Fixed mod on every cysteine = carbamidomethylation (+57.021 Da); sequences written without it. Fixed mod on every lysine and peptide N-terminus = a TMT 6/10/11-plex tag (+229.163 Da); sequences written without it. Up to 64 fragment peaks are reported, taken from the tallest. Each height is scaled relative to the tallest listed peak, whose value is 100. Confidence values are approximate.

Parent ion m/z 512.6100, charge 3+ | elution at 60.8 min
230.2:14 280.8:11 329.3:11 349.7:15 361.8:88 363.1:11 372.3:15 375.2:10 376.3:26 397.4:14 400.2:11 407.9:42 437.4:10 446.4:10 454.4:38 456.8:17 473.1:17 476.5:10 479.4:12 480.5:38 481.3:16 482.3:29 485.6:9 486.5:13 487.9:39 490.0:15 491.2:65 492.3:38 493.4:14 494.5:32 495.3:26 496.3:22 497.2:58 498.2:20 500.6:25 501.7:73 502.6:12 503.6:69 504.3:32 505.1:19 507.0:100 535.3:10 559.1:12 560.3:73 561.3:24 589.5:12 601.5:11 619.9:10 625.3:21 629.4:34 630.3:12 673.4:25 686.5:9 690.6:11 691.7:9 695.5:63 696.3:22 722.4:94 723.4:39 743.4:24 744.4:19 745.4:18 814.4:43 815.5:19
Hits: {"VANDNAPEHALR": "99%"}
Mass error: +1.7 ppm
Explained intensity: 35%
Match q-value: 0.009
Species: Homo sapiens
Residues whose order the peaks leave open: N3-D4, E8-H9, A10-R12
Fragment matches:
625.3 → y5
722.4 → y6
361.8 → y6++
397.4 → y7++
454.4 → y8++
329.3 → b1
400.2 → b2
629.4 → b4
743.4 → b5
814.4 → b6
407.9 → b6++
589.5 → b9++
372.3 → a2 or b5++
507.0 → precursor-H2O+++
630.3 → b4 isotope
723.4 → y6 isotope
815.5 → b6 isotope

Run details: Material from Homo sapiens was analysed. Sample details: strain: OCI-AML3; material: cells. The digest was prepared with trypsin. The experiment used CID for fragmentation. The fragment scans are low resolution (about ±0.5 m/z).